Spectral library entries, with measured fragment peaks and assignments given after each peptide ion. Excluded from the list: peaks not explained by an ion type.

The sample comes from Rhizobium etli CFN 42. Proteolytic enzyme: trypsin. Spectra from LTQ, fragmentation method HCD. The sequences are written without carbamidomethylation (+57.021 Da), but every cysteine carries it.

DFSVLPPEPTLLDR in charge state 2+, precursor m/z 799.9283
120.08, 5.5 imm(F)
175.12, 13.6 y1
235.11, 5.6 a2
263.10, 6.6 b2
332.13, 26.1 b3-H2O
350.14, 10.6 b3
431.19, 22.5 b4-H2O
449.21, 5.8 b4
470.76, 3.2 y8++
519.29, 33.9 y9++
714.42, 7.8 y6
940.51, 9.7 y8
1019.56, 2.6 y9-H2O
1020.55, 3.2 y9-NH3
1037.57, 100.0 y9
1150.65, 12.1 y10
Posterior probability: 0.99